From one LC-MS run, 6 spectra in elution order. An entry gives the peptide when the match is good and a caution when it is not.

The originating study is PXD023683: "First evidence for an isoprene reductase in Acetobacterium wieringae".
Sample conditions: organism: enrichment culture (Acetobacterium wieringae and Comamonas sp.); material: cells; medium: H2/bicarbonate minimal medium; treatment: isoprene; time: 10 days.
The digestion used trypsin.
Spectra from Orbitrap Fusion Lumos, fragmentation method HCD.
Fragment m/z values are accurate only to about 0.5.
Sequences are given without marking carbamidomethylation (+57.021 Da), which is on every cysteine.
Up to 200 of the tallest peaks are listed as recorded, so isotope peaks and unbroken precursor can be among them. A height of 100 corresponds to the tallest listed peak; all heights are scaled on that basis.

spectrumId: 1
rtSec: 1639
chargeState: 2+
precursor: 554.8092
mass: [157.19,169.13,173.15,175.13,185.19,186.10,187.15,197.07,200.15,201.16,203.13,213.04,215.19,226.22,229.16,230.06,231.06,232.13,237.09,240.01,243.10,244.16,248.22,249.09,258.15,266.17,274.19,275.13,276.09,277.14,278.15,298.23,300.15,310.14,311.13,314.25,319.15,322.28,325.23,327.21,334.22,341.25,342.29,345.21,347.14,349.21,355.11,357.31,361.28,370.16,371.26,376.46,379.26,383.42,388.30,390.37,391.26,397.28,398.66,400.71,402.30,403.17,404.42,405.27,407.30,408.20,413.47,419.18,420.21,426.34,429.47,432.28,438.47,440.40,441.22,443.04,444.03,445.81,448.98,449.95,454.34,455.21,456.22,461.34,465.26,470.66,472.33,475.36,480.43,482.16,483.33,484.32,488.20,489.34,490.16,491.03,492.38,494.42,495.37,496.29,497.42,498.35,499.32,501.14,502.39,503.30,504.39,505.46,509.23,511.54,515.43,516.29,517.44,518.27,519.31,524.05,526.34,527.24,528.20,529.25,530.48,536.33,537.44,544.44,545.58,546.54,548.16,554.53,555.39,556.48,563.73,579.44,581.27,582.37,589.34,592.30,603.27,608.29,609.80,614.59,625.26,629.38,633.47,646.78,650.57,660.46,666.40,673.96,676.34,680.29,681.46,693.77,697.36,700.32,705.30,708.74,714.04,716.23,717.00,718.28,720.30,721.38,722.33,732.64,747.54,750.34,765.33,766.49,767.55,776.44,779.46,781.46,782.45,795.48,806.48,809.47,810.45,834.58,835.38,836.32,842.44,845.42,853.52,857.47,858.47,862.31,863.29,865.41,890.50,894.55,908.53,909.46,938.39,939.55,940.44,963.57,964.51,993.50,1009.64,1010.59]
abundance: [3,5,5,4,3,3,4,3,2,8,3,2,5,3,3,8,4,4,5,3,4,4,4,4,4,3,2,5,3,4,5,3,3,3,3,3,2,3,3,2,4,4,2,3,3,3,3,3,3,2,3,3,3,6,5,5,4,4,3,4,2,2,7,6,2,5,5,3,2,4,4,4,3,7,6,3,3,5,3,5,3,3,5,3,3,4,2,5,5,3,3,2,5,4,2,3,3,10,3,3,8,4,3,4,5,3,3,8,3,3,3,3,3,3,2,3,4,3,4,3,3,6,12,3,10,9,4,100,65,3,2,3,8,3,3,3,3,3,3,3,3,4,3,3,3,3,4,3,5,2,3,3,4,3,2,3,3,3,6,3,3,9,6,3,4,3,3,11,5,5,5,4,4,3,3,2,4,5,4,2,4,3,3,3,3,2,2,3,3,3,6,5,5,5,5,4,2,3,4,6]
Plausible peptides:
- N(deam)NIHQLIQK (prob. 0.70)
- NN(deam)IHQLIQK (prob. 0.25)
The site of the modification is ambiguous.
What each peak is for the leading candidate:
766.49	y6
721.38	b6
230.06	b2
388.30	y3
767.55	y6 isotope
275.13	y2
629.38	y5
608.29	b5
371.26	y3-NH3
213.04	b2-NH3

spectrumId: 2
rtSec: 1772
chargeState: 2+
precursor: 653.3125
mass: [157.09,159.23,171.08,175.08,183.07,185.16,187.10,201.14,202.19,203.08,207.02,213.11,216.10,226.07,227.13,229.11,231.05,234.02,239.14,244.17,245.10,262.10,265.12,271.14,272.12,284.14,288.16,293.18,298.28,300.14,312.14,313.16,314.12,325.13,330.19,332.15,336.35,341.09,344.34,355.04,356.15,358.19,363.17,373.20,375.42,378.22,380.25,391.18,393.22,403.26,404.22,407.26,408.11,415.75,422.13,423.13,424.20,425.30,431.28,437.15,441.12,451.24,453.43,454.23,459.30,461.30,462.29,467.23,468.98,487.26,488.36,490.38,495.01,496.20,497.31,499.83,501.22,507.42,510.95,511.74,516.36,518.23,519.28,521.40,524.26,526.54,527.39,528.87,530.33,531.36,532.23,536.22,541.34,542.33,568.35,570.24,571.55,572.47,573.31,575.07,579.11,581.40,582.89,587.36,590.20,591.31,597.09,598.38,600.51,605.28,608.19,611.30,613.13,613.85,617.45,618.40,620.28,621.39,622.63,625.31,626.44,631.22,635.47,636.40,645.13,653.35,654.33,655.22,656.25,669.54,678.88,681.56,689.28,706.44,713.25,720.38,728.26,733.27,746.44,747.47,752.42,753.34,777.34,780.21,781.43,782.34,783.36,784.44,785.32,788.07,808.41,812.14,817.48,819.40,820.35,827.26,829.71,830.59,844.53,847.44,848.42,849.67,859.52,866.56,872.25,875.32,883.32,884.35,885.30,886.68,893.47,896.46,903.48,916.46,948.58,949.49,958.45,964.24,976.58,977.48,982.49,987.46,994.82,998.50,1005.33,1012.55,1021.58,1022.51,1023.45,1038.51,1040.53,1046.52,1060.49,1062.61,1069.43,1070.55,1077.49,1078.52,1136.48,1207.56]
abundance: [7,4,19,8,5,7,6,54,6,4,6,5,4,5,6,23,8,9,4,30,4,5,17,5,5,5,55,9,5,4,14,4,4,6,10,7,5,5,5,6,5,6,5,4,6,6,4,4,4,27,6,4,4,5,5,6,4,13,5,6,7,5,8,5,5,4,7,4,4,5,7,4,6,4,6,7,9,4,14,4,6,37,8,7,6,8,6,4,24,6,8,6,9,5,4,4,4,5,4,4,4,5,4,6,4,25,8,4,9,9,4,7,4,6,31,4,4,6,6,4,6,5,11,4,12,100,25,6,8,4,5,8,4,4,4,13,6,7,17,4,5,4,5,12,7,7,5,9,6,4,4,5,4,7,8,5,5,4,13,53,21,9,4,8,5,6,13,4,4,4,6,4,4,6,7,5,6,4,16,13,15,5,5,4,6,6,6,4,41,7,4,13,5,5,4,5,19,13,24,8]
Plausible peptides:
- DLTETEVN(deam)DLR (prob. 0.98)
What each peak is:
288.16	y2
201.14	a2
847.44	y7
518.23	y4
617.45	y5
403.26	y3
229.11	b2
848.42	y7 isotope
1077.49	y9
746.44	y6
976.58	y8
312.14	b3-H2O
1078.52	y9 isotope
330.19	b3
501.22	y4-NH3
175.08	y1
519.28	y4 isotope
157.09	y1-H2O
404.22	y3 isotope
459.30	b4
431.28	a4
618.40	y5 isotope
747.47	y6 isotope
689.28	b6
903.48	b8

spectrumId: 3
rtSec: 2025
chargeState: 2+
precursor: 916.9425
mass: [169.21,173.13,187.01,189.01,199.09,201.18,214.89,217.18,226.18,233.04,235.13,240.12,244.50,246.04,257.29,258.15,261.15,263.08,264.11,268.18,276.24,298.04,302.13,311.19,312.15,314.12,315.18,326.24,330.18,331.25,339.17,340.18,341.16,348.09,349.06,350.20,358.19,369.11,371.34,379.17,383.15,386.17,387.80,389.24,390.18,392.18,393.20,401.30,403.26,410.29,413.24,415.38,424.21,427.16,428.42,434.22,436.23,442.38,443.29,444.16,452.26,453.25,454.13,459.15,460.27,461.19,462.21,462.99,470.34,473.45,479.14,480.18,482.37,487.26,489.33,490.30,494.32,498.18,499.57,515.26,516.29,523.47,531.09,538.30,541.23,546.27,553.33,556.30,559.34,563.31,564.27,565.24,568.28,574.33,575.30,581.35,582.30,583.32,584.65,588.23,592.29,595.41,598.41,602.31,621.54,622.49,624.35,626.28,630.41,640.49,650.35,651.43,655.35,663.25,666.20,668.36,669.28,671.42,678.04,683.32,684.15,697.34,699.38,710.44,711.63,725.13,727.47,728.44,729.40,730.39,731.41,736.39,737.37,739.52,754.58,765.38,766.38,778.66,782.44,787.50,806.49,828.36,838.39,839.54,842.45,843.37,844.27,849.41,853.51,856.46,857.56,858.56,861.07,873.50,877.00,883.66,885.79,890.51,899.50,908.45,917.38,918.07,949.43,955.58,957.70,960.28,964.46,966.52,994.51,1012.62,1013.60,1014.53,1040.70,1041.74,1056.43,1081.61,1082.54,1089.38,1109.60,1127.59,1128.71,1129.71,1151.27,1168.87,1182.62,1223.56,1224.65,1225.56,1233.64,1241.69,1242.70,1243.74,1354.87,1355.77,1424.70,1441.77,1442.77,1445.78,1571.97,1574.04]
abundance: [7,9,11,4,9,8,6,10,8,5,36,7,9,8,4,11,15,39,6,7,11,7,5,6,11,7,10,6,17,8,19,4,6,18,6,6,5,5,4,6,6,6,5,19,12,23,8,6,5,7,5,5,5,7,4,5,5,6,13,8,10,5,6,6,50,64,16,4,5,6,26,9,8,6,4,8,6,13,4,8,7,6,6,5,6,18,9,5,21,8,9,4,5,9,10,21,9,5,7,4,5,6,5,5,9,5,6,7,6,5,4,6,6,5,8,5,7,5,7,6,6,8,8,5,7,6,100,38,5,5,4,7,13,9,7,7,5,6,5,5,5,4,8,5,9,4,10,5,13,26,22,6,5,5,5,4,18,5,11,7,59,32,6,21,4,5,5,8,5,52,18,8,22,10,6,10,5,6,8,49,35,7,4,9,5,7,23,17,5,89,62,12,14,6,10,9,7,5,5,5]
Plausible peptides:
- MMESINN(deam)GVEPAVALEK (prob. 0.95)
What each peak is:
727.47	y7
1241.69	y12
461.19	b4-H2O
1242.70	y12 isotope
1012.62	y10
460.27	y4
1127.59	y11
263.08	b2
728.44	y7 isotope
235.13	a2
1128.71	y11 isotope
479.14	b4
856.46	y8
392.18	b3
1224.65	y12-NH3
559.34	y5
955.58	y9
389.24	y3
1013.60	y10 isotope
1225.56	y12-NH3 isotope
462.21	b4-H2O isotope
443.29	y4-NH3
258.15	y2-H2O
276.24	y2
1424.70	y14-NH3
1441.77	y14
480.18	b4 isotope
564.27	a5 or y11²⁺
621.54	y12²⁺
574.33	b5-H2O
1109.60	y11-H2O
393.20	b3 isotope
1442.77	y14 isotope
630.41	y6
1089.38	b10-NH3
994.51	y10-H2O
592.29	b5
710.44	y7-NH3

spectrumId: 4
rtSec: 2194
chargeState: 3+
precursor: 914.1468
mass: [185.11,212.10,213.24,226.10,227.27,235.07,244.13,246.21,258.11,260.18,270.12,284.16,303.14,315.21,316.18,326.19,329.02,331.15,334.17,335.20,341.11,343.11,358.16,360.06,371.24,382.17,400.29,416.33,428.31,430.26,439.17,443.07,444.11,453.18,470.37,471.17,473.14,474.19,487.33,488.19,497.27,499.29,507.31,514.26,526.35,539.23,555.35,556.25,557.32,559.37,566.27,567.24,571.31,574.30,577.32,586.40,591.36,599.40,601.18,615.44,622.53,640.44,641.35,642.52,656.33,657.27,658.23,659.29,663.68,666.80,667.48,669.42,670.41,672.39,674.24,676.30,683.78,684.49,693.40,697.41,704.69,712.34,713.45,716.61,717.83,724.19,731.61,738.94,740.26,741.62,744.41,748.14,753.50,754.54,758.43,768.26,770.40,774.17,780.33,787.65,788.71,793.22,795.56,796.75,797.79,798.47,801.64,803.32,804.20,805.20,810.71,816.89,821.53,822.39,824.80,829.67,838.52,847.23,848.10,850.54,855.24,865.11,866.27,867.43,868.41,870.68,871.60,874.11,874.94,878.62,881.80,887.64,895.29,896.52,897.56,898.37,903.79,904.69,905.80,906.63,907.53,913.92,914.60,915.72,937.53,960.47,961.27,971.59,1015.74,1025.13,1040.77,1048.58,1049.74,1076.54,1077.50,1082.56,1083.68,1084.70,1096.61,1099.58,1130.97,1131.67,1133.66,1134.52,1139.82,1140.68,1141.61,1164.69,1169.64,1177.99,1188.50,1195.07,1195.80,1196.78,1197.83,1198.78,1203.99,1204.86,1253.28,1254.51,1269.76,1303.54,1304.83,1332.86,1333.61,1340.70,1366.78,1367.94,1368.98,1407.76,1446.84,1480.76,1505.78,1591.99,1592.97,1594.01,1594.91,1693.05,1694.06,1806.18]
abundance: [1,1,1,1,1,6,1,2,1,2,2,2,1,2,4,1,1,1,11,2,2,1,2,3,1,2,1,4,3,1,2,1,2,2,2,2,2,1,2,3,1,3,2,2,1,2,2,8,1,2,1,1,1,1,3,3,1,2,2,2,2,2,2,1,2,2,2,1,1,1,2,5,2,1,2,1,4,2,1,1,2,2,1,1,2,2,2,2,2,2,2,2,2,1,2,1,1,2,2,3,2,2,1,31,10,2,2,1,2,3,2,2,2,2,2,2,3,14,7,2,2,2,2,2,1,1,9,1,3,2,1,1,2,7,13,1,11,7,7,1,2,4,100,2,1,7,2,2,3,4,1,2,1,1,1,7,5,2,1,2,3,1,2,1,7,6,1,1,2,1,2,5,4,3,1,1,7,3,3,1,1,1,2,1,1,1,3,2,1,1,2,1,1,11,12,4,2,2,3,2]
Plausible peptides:
- M(ox)SVQDDEILTPQ(deam)GLINTRPVNAALK (prob. 0.70)
- M(ox)SVQDDEILTPQGLINTRPVNAALK picked at isotope +1 (prob. 0.10)
Either deamidation, or the instrument picked a heavier isotope.
What each peak is for the leading candidate:
796.75	y15²⁺
847.23	y16²⁺
1592.97	y15
334.17	b3
903.79	y17²⁺
1203.99	y22²⁺
960.47	y18²⁺
1082.56	y20²⁺
235.07	b2
1594.01	y15 isotope
316.18	b3-H2O
1025.13	y19²⁺
1694.06	y16
1366.78	y13
838.52	y16-H2O²⁺
577.32	b5
260.18	y2
615.44	y6
1367.94	y13 isotope

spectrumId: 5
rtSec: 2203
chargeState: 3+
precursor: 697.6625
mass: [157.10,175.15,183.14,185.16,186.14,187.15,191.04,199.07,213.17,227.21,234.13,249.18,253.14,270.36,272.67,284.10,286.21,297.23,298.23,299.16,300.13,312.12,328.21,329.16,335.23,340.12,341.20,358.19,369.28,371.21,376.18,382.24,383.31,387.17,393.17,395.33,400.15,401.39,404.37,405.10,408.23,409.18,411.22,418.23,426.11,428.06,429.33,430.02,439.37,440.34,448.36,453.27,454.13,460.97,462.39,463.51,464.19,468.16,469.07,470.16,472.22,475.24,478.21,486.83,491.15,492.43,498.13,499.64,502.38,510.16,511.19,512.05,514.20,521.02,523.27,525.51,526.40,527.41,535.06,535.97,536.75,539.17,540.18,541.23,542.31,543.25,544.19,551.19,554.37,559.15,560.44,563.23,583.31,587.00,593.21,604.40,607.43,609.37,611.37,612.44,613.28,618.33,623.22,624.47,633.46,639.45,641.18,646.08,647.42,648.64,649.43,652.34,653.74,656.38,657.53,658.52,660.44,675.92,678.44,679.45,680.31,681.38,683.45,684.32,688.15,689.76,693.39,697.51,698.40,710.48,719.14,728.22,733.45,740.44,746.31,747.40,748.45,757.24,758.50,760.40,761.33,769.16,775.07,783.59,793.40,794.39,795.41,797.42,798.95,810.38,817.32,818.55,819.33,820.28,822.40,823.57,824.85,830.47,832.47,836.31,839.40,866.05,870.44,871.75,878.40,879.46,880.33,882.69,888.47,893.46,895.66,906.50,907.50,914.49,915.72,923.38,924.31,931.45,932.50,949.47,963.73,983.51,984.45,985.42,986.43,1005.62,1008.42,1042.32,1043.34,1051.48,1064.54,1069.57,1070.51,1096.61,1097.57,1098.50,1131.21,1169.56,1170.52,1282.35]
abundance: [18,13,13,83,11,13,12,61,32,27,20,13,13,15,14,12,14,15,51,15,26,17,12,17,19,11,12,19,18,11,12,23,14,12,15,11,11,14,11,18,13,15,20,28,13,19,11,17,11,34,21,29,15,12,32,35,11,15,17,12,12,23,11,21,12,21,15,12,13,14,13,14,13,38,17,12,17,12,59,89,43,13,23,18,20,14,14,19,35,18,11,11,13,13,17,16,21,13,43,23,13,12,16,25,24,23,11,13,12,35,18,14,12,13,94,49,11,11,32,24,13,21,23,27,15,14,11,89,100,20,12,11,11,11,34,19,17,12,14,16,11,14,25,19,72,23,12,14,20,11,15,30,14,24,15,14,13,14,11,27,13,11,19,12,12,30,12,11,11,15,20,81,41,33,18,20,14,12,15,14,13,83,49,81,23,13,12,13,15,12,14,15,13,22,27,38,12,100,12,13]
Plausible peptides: none found

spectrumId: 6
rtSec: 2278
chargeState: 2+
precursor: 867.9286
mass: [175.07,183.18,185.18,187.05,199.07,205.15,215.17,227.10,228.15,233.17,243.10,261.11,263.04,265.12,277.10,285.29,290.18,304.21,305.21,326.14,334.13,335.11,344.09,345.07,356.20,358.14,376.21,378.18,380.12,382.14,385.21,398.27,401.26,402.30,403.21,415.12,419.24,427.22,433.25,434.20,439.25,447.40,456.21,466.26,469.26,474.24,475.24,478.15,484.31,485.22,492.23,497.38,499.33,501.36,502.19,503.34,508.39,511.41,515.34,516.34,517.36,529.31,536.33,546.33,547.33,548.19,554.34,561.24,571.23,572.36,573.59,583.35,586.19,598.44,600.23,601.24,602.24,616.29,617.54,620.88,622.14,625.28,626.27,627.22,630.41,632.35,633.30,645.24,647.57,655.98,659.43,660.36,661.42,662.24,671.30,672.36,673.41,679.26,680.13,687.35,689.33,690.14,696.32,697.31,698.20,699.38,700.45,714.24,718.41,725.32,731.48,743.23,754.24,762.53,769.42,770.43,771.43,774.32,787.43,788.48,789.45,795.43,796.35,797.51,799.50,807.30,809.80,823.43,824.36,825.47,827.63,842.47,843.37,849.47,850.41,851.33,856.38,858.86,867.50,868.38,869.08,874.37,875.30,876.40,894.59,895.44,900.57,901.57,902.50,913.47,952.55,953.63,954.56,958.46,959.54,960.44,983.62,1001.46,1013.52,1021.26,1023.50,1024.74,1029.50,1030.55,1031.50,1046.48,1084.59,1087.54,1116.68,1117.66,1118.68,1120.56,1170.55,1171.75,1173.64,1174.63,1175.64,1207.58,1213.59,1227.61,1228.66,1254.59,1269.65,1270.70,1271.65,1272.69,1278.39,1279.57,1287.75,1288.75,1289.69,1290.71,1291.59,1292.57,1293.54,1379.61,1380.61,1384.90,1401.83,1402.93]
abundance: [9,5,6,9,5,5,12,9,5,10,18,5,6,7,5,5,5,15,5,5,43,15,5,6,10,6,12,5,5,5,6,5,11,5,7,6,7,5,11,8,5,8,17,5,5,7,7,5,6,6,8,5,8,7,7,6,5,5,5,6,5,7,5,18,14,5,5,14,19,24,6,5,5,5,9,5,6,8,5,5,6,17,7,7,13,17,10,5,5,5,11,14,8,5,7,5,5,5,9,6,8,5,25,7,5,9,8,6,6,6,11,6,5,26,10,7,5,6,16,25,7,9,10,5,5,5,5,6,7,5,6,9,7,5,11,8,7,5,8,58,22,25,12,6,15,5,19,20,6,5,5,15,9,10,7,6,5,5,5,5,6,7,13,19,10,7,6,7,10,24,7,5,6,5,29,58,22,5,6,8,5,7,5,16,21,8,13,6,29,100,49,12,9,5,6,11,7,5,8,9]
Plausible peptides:
- ADFIN(deam)GSEIQILEER (prob. 0.80)
- ADFINGSEIQ(deam)ILEER (prob. 0.10)
The site of the modification is ambiguous.
What each peak is for the leading candidate:
1288.75	y11
1289.69	y11 isotope
334.13	b3
1173.64	y10
1271.65	y11-NH3
900.57	y7
546.33	y4
1270.70	y11-H2O
787.43	y6
304.21	y2
1029.50	y8
433.25	y3
659.43	y5
769.42	y6-H2O
1116.68	y9
187.05	b2
175.07	y1
1272.69	y11-NH3 isotope
689.33	b7-NH3
1401.83	y12
419.24	a4
529.31	y4-NH3
602.24	b6-NH3